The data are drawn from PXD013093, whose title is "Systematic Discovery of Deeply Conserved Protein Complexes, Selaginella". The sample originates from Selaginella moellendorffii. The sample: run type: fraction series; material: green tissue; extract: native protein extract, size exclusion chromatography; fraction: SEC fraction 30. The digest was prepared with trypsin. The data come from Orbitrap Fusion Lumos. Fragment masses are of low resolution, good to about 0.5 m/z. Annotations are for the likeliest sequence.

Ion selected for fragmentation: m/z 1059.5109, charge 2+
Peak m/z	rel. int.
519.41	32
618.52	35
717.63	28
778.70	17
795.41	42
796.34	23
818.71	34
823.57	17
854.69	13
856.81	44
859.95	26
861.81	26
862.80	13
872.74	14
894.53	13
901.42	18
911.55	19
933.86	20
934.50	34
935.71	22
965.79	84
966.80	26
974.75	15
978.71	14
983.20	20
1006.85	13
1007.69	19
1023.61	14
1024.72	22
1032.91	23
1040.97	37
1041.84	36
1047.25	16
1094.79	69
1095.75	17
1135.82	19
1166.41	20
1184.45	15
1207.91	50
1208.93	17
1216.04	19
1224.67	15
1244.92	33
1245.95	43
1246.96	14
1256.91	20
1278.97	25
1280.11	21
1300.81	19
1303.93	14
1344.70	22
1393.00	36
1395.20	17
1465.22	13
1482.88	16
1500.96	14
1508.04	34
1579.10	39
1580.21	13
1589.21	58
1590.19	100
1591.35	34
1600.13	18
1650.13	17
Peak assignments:
| m/z | ion |
|---|---|
| 519.41 | y5 |
| 618.52 | y6 |
| 717.63 | y7 |
| 818.71 | y8 |
| 965.79 | y9 |
| 1094.79 | y10 |
| 1207.91 | y11 |
| 1278.97 | y12 |
| 1393.00 | y13 |
| 1508.04 | y14 |
| 1579.10 | y15 |
| 1650.13 | y16 |
| 911.55 | b9 |
| 1024.72 | b10 |
| 1300.81 | b12 |
| 1500.96 | b14 |
| 1600.13 | b15 |
| 823.57 | b8-17 |
| 894.53 | b9-17 |
| 1007.69 | b10-17 |
| 1135.82 | b11-18 |
| 1482.88 | b14-18 |
| 966.80 | y9 M+1 |
| 1095.75 | y10 M+1 |
| 1208.93 | y11 M+1 |
| 1280.11 | y12 M+1 |
| 1580.21 | y15 M+1 |
Candidates:
  TFGYAADNALEFTVVTADGR (prob. 99%)
Modifications: none | Molecular formula: C94H140N24O32 | Precursor error: +0.3 ppm | Explained intensity: 45% | Backbone bonds with an ion: 12 of 19 | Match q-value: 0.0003 | Residues whose order the peaks leave open: T1-Y4, T16-R20